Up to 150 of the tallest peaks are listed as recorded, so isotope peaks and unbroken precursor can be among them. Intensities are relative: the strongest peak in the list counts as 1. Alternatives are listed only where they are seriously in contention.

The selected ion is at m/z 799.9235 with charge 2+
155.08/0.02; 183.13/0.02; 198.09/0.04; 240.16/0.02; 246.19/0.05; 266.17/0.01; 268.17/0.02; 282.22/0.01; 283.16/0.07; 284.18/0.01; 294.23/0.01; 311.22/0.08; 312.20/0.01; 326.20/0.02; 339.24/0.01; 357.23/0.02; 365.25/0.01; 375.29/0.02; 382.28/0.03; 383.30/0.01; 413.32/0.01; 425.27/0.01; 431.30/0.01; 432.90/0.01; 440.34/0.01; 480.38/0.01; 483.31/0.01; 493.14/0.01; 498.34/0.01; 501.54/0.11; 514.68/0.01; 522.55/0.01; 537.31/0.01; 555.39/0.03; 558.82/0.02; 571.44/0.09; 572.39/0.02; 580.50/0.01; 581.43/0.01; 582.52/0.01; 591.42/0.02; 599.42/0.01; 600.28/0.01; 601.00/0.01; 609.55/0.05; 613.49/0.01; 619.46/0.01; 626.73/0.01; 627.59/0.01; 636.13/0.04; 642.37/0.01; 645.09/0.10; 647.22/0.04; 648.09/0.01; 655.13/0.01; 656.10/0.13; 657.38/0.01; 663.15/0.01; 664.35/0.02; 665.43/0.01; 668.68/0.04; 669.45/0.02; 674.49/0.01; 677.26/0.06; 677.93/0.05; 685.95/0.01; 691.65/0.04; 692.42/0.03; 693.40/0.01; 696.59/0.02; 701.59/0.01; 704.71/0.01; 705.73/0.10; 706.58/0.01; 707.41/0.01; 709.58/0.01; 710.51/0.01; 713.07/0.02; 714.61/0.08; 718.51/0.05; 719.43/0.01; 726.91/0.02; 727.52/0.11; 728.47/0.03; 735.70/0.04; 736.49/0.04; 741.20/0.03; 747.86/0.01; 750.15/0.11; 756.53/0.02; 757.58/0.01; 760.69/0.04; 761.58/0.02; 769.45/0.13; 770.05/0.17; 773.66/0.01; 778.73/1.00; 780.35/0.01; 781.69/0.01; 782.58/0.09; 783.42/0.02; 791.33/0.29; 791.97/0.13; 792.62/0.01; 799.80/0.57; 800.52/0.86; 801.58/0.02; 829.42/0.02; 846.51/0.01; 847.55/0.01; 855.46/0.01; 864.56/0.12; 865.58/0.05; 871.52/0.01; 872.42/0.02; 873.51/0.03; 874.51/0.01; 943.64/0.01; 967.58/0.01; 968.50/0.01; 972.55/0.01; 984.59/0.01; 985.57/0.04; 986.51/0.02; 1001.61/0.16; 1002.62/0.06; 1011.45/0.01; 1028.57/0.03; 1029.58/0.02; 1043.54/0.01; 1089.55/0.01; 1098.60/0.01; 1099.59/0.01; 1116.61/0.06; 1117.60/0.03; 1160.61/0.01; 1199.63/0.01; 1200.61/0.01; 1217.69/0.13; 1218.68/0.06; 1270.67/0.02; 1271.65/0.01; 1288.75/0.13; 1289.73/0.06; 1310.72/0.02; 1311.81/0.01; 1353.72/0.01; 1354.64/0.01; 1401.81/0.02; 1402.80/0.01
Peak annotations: 246.19 (y2) | 571.44 (y5) | 727.52 (y6) | 864.56 (y7) | 1001.61 (y8) | 501.54 (y8++) | 1116.61 (y9) | 1217.69 (y10) | 609.55 (y10++) | 1288.75 (y11) | 645.09 (y11++) | 1401.81 (y12) | 750.15 (y13++) | 198.09 (b2) | 311.22 (b3) | 382.28 (b4) | 1028.57 (b9) | 283.16 (a3) | 383.30 (b4 iso1) | 572.39 (y5 iso1) | 728.47 (y6 iso1) | 865.58 (y7 iso1) | 1002.62 (y8 iso1) | 1029.58 (b9 iso1) | 1117.60 (y9 iso1) | 1218.68 (y10 iso1) | 1289.73 (y11 iso1) | 1402.80 (y12 iso1)
Proposed peptides:
- [Carbamyl]-GPIATDHHRPVEVK	good, 85%
Modified residues: carbamylation on the N-terminus
Molecular formula: C69H111N23O21
Error: -0.0 ppm
Cleavages seen: 10 of 13
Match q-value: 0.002
Precursor neutral mass: 1597.832 Da

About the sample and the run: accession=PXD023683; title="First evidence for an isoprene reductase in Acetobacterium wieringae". Conditions of this sample: organism: enrichment culture (Acetobacterium wieringae and Comamonas sp.); material: cells; medium: H2/bicarbonate minimal medium; treatment: no isoprene; time: 10 days. Digestion was done with trypsin. Data were collected with HCD fragmentation on Orbitrap Fusion Lumos. The fragment scans are low resolution (about ±0.5 m/z).